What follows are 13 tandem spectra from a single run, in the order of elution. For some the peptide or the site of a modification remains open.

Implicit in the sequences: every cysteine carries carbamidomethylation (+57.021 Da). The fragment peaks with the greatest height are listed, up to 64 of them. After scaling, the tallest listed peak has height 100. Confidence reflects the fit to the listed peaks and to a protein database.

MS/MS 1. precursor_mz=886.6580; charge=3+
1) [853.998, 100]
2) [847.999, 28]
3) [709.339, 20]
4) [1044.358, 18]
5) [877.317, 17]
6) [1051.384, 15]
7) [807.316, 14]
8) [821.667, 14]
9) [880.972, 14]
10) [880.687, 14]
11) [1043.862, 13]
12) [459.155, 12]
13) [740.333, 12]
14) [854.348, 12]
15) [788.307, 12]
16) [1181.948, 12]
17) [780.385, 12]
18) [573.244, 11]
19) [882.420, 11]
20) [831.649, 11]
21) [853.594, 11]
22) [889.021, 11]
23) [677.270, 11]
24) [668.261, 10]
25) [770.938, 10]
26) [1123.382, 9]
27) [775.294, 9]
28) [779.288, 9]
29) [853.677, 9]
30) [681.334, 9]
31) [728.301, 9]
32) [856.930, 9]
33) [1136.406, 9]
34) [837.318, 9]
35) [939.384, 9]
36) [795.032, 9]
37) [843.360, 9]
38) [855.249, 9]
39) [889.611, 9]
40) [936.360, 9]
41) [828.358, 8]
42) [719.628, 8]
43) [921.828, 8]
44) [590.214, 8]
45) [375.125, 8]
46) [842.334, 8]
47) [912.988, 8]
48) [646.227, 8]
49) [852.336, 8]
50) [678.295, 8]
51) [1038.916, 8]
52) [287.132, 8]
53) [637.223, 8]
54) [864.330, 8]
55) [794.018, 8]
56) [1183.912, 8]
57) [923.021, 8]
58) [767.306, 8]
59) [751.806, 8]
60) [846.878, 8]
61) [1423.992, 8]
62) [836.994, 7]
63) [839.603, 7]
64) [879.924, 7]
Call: KYS[Phospho]ISS[Phospho]DNS[Phospho]DTTDSHATSTSASR - 15%; else KYS[Phospho]ISSDNS[Phospho]DTTDS[Phospho]HATSTSASR - 10%; else KYS[Phospho]IS[Phospho]SDNSDTTDS[Phospho]HATSTSASR - 5%; else KYS[Phospho]IS[Phospho]SDNS[Phospho]DTTDSHATSTSASR - 5%
Explained peaks under the best match: b3 (459.155), y7 (709.339), b6-H3PO4 (728.301), y8 (780.385), prec-H3PO4^3 (853.998), prec-NH3^3 (880.972), y19^2 (1043.862), y19^2+i (1044.358), y21^2 (1183.912)

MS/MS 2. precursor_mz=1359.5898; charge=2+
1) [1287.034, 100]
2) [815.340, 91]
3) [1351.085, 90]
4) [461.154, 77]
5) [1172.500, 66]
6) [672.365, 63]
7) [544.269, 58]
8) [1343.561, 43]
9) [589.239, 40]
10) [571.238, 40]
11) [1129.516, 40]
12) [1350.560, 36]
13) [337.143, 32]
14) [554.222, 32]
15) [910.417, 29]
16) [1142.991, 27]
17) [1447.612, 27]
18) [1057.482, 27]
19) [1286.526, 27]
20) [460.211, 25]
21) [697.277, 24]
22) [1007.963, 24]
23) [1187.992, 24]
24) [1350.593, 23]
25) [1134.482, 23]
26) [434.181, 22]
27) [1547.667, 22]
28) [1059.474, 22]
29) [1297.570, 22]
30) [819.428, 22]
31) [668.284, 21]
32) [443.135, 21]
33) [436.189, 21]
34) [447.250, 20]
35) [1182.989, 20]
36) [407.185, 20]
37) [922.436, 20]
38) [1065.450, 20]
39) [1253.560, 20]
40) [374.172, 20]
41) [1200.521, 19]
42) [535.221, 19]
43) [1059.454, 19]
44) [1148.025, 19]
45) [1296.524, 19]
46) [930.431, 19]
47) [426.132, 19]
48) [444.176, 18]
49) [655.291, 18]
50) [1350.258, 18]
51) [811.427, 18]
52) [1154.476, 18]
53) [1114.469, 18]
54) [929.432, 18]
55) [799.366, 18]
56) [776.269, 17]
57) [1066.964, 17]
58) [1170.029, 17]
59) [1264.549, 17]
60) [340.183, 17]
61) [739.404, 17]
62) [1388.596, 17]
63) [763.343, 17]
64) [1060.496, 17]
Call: unidentified

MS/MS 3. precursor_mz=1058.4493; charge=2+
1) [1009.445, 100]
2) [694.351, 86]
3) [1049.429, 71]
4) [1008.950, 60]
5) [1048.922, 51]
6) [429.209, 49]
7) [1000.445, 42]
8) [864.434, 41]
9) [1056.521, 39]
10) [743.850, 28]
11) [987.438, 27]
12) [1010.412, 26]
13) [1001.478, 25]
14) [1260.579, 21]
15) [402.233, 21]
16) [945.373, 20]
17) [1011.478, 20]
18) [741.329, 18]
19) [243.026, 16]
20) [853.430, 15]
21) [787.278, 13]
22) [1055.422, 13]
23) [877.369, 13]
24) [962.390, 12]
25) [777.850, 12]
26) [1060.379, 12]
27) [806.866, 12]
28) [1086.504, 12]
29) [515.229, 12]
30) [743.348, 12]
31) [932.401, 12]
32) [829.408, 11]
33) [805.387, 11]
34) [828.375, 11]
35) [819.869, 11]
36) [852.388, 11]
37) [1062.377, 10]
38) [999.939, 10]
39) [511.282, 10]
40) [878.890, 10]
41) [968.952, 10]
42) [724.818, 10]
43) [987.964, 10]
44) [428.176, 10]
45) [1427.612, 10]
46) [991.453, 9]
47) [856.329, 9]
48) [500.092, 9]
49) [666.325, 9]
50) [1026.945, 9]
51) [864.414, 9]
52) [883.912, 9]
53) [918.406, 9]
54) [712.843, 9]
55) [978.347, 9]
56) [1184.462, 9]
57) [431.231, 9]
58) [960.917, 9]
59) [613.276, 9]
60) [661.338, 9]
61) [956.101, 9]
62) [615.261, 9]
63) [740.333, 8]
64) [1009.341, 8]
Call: unassigned

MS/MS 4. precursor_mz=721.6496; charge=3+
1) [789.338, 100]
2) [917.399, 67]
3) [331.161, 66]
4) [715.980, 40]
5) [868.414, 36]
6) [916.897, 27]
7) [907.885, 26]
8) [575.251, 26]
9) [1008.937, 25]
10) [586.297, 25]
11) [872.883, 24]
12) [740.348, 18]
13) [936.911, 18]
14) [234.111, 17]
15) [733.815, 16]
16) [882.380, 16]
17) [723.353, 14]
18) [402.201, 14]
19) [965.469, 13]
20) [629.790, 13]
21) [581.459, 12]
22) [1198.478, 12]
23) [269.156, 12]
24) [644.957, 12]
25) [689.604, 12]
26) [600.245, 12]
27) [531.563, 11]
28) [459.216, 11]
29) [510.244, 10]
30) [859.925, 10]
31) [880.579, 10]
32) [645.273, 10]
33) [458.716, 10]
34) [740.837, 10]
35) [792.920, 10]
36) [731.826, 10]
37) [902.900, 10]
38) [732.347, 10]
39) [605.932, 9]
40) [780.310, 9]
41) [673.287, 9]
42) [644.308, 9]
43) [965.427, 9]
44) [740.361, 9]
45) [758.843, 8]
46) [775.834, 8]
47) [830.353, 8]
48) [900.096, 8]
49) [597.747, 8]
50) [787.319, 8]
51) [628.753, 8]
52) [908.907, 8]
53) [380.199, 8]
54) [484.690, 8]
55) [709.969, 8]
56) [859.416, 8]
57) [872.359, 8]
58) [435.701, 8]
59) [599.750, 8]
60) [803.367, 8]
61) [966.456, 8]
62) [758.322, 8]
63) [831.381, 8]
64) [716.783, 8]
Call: S[Phospho]PSPPTQHTGQPPGQPSAPSQ - 50%; else SPS[Phospho]PPTQHTGQPPGQPSAPSQ - 25%; else SPSPPTQHT[Phospho]GQPPGQPSAPSQ - 5%
Explained peaks under the best match: y2 (234.111), y3 (331.161), y4 (402.201), b11^2 (599.750), prec-NH3^3 (715.980), b15-H3PO4^2 (740.348), b15^2 (789.338), y9 (868.414), b17-NH3^2 (872.883), b18-H2O^2 (907.885), b18^2 (916.897), b19^2 (965.427), y10 (965.469), b20^2 (1008.937), b11 (1198.478)

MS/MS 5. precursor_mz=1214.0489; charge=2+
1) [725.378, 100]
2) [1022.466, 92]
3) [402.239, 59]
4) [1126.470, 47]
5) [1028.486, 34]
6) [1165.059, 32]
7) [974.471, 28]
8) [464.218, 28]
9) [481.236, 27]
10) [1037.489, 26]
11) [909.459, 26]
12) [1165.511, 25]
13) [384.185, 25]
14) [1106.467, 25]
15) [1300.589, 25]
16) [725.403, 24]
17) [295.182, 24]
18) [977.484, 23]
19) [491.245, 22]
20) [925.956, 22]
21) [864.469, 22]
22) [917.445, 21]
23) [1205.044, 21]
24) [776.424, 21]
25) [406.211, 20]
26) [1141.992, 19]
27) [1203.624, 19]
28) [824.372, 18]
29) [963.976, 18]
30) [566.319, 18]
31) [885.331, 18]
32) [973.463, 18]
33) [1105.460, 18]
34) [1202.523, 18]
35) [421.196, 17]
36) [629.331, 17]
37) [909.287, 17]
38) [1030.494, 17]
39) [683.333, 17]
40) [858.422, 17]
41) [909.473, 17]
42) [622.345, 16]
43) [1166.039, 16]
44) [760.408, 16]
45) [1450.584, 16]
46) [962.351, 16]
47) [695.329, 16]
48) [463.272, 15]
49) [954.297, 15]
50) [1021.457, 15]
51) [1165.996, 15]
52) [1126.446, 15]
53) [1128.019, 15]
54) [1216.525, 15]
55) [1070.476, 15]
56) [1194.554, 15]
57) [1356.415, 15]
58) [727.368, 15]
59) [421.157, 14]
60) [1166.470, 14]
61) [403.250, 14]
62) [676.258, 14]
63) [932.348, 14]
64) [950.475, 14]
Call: GPTQPPVVSSTNEGS[Phospho]PSPPEPTGK - 60%
Explained peaks: b4 (384.185), y4 (402.239), b5-NH3 (464.218), b5 (481.236), y7 (725.378), b8 (776.424), y9 (909.473), b10 (950.475), y20-H3PO4^2 (973.463), y20^2 (1022.466), y21-H3PO4^2 (1037.489), y22-H2O^2 (1128.019), prec-H3PO4^2 (1165.059), prec-H2O^2 (1205.044)

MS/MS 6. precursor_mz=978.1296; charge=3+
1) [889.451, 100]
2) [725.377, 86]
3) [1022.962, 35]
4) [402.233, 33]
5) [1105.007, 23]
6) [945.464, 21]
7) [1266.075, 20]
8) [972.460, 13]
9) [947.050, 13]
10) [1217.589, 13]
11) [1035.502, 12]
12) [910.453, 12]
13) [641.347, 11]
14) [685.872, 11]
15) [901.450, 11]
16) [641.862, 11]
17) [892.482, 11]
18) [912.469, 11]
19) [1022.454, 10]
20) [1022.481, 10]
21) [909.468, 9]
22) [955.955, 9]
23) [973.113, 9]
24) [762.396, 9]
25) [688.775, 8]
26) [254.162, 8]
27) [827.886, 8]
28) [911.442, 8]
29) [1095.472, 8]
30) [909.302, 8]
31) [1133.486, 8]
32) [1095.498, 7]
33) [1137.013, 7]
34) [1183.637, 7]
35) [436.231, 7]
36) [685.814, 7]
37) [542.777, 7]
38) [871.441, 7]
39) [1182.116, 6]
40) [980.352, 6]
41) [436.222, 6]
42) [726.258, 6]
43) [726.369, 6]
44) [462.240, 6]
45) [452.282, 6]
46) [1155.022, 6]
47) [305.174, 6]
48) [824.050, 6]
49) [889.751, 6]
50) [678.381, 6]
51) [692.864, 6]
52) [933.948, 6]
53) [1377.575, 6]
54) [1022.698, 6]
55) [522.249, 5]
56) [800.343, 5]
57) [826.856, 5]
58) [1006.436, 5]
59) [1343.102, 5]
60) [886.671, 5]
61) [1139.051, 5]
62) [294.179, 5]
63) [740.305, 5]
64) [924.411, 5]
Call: HLPASGPTQPPVVSSTNEGS[Phospho]PSPPEPTGK - 80%; else HLPASGPTQPPVVSSTNEGSPS[Phospho]PPEPTGK - 5%
Explained peaks under the best match: internal PPV (294.179), y4 (402.233), b9-H2O^2 (436.222), b13^2 (641.347), y7 (725.377), b9-H2O (871.441), b9 (889.451), y9 (909.468), prec-H3PO4^3 (945.464), prec-NH3^3 (972.460), y20^2 (1022.454), y11-H3PO4 (1035.502), b22-H2O^2 (1095.498), y11 (1133.486), y22^2 (1137.013), b25^2 (1266.075)

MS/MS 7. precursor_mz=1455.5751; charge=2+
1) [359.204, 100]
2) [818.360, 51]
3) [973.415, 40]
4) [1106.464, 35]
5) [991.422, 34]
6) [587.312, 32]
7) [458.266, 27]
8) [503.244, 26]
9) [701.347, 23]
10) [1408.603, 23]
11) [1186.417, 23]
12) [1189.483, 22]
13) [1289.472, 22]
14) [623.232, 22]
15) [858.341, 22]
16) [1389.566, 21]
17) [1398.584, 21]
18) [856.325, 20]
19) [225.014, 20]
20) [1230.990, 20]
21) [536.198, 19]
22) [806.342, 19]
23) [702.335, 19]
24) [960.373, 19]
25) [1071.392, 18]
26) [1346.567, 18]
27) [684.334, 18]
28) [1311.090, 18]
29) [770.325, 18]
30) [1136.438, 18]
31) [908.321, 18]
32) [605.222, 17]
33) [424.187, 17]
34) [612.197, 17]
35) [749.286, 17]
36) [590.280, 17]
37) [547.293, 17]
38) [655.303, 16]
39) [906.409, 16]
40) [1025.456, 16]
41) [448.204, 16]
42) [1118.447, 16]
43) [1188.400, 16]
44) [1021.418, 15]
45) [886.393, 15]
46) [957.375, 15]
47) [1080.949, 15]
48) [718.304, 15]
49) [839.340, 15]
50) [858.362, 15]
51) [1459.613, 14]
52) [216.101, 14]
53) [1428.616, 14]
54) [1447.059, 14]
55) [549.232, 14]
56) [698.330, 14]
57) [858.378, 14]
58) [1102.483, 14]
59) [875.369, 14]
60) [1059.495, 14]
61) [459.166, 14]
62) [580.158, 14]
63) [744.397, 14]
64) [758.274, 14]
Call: SISQSSTDSYSSAASYTDSS[Phospho]DDEVSPR with an M+1 precursor - 75%; else SISQSSTDSYSSAASYTDS[Phospho]SDDEVSPR with an M+1 precursor - 10%
Explained peaks under the best match: y3 (359.204), y4 (458.266), b5 (503.244), y5 (587.312), b6 (590.280), y6-H2O (684.334), y6 (702.335), b8 (806.342), b9-H2O (875.369), y8-H3PO4 (886.393), y9-H3PO4 (973.415), y9 (1071.392), y10 (1186.417), y11-H3PO4 (1189.483), b15 (1459.613)

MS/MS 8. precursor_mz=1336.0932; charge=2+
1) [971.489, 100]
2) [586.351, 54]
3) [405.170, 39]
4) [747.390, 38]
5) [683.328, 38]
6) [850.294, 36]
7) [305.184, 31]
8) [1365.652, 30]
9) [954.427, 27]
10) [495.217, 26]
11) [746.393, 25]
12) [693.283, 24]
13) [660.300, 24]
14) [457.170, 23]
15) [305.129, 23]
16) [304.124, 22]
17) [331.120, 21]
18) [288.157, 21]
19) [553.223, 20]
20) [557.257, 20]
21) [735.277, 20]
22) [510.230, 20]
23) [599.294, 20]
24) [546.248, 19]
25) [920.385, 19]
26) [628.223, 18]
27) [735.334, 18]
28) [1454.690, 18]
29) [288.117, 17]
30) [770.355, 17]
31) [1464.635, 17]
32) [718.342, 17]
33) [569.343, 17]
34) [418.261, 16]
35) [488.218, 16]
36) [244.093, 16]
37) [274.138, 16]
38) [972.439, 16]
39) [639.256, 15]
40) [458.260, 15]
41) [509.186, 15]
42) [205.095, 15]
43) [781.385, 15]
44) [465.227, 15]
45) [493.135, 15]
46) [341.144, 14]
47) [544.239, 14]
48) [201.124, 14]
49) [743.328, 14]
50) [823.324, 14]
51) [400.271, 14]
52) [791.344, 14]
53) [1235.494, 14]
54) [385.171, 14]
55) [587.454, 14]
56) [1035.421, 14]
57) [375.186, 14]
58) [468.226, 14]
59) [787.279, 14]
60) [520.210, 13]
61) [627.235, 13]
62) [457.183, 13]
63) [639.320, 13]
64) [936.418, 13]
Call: SISSSSFGAEPSAPGGGGS[Phospho]PGACPALGTK - 70%
Explained peaks: b2 (201.124), b3 (288.157), y3 (305.184), b4 (375.186), internal AEPS (385.171), y4 (418.261), y6 (586.351), y16-H3PO4^2 (683.328), b8-H2O (735.334), y7 (746.393), y10 (971.489), y13-NH3 (1235.494), y16-H3PO4 (1365.652)

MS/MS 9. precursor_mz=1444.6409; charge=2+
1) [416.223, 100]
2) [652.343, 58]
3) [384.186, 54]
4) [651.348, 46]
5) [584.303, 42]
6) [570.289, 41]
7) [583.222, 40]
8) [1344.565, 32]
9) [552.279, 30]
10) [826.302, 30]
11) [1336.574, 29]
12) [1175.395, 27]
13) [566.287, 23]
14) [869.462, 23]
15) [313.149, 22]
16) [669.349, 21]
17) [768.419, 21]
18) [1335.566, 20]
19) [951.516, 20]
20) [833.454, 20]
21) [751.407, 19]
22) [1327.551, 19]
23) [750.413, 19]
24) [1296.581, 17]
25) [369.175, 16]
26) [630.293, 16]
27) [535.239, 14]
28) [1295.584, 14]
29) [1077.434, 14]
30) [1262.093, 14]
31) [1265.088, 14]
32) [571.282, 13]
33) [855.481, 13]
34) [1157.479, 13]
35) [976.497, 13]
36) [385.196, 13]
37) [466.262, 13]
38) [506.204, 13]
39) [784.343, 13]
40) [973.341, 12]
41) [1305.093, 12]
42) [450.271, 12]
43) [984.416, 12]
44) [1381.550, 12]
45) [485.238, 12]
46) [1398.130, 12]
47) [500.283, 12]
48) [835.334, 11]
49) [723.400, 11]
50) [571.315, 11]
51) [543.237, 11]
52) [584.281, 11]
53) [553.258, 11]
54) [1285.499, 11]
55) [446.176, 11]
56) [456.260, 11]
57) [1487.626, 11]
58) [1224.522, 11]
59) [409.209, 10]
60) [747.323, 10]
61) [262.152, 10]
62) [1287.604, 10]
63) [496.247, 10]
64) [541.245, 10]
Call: SIPTNAVSVVSSVDSAQASDM[Oxidation]GGES[Phospho]PGSR - 90%
Explained peaks: y2 (262.152), internal PTN (313.149), internal PTNA (384.186), y4 (416.223), y5-H3PO4 (485.238), b5-NH3 (496.247), b6-H2O (566.287), internal PTNAVS (570.289), y5 (583.222), b6 (584.303), y8 (826.302), b9 (869.462), b10-NH3 (951.516), y9 (973.341), y11-H3PO4 (1077.434), y11 (1175.395), y27-H3PO4^2 (1295.584), y27-H2O^2 (1335.566), y27^2 (1344.565)

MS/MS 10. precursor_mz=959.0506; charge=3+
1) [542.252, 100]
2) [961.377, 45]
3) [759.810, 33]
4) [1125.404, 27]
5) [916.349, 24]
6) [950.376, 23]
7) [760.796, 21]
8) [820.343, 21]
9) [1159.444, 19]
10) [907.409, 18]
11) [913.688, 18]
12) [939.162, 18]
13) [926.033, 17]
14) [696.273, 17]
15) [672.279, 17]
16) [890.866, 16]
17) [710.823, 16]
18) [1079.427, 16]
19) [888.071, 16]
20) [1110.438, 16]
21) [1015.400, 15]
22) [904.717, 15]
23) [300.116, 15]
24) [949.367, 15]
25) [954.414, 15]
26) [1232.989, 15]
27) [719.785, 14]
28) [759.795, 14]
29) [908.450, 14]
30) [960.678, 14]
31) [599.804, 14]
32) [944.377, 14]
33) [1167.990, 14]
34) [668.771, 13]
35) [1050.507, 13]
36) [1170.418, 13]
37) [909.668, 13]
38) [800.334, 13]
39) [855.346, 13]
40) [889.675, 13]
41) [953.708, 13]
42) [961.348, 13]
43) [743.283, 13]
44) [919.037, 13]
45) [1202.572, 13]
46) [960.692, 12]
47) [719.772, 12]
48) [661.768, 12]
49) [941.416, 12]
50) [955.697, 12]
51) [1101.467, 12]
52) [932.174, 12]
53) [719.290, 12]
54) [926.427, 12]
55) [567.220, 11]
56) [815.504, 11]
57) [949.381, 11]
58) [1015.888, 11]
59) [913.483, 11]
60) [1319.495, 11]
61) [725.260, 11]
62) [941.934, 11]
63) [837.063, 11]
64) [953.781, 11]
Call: DGAELGEAGGST[Phospho]PNTVTMEM[Oxidation]QCPPGNAS with an M+1 precursor - 25%; else DGAELGEAGGST[Phospho]PNTVTM[Oxidation]EMQCPPGNAS with an M+1 precursor - 20%; else DGAELGEAGGST[Phospho]PN[Deamidated]TVTM[Oxidation]EMQCPPGNAS - 5%
Explained peaks under the best match: y6 (542.252), b7 (672.279), b9 (800.334), prec-H3PO4^3 (926.033), b11 (944.377), b12 (1125.404)

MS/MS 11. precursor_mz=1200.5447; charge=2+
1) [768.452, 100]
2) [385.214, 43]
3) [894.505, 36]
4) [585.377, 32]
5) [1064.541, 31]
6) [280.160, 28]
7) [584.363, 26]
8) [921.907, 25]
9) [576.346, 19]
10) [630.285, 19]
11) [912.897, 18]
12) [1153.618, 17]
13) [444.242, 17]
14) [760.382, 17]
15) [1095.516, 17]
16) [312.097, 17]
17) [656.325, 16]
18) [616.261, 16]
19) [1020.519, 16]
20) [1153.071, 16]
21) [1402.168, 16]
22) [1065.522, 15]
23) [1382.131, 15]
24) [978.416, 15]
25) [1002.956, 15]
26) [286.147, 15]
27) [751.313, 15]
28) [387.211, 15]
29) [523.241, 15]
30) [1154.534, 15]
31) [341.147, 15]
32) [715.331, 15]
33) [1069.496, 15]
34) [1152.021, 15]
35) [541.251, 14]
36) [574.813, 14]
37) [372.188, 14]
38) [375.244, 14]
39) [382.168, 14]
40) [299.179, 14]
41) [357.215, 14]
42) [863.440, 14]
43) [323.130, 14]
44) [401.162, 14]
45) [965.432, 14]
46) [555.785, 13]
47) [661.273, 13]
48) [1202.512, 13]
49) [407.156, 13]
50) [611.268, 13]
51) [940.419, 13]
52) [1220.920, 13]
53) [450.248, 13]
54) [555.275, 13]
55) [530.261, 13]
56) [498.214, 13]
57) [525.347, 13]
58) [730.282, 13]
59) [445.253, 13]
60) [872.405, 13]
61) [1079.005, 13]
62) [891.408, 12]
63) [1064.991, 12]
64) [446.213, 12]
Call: SSPSISPNTSFTSDGS[Phospho]PSPLGGIK - 55%
Explained peaks: b4-H2O (341.147), y4-NH3 (357.215), b7 (656.325), y8 (768.452), y10-H3PO4 (894.505), y18-NH3^2 (912.897), b10-H2O (940.419), y22-H3PO4^2 (1064.541), y21^2 (1064.991)

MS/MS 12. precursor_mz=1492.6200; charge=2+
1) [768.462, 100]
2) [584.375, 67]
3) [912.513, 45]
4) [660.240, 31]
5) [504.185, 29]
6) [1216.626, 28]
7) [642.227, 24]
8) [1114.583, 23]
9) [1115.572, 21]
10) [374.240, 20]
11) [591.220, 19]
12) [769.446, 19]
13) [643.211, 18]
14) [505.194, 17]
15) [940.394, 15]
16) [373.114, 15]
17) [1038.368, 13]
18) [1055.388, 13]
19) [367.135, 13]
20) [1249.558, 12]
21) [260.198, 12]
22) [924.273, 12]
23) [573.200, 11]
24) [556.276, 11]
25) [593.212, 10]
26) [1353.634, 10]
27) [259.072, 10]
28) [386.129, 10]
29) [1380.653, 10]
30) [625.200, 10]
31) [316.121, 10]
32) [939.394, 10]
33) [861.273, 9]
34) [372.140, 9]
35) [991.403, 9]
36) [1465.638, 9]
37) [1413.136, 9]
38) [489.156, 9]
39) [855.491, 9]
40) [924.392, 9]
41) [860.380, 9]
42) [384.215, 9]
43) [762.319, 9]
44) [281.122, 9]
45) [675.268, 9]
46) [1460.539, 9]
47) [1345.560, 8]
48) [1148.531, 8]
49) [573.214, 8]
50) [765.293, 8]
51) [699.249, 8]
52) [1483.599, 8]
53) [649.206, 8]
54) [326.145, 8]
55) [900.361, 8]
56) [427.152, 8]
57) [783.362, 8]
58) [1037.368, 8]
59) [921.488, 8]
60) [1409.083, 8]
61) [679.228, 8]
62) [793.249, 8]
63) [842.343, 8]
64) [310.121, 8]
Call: M[Oxidation]QNNSS[Phospho]PSISPNTS[Phospho]FTSDGSPSPLGGIK with an M+1 precursor - 25%; else M[Oxidation]QNNSS[Phospho]PSISPNTSFT[Phospho]SDGSPSPLGGIK with an M+1 precursor - 20%; else M[Oxidation]QNNSS[Phospho]PSIS[Phospho]PNTSFTSDGSPSPLGGIK with an M+1 precursor - 15%; else M[Oxidation]QNNSS[Phospho]PSISPNT[Phospho]SFTSDGSPSPLGGIK with an M+1 precursor - 10%
Explained peaks under the best match: b2-NH3 (259.072), y2 (260.198), b3-CH4SO (326.145), b3-H2O (372.140), b3-NH3 (373.114), y4 (374.240), b4 (504.185), b5-H2O (573.214), y6 (584.375), b5 (591.220), b6-H3PO4 (660.240), y8 (768.462), y9 (855.491), y10 (912.513), b9-H2O (1037.368), b9-NH3 (1038.368), b9 (1055.388), y12 (1114.583), y26-H2O^2 (1345.560), prec-NH3^2 (1483.599)

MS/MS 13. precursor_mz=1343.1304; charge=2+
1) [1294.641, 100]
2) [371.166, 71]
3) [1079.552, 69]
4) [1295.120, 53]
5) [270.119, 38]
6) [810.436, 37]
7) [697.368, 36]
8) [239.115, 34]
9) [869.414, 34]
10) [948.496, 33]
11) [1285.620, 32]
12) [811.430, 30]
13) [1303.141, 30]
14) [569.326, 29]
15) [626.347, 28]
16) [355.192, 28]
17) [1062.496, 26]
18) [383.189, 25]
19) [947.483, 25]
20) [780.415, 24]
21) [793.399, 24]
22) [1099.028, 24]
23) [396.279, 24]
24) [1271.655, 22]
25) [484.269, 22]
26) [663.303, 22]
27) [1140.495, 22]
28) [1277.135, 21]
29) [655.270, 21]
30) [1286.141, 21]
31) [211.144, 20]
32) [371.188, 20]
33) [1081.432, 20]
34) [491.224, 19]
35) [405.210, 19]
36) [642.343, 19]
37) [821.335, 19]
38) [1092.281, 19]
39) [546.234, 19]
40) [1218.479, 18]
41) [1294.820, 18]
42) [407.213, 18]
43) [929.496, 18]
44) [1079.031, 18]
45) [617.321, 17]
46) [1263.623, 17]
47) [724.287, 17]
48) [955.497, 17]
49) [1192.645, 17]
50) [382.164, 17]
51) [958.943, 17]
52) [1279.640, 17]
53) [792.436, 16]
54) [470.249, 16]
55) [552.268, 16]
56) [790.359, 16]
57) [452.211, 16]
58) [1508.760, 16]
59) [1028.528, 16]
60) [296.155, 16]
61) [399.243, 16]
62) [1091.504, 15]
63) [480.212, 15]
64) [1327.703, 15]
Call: RGPLTSGS[Phospho]DEENVALPLGDNVLTHN - 55%; else RGPLTS[Phospho]GSDEENVALPLGDNVLTHN - 20%; else RGPLT[Phospho]SGSDEENVALPLGDNVLTHN - 10%
Explained peaks under the best match: y2 (270.119), y3 (371.166), y6 (697.368), y8 (869.414), y10 (1079.552), y11 (1192.645), b15-H3PO4 (1508.760)

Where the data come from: Taxonomy: Homo sapiens. Digestion: trypsin. Recorded on autoflex.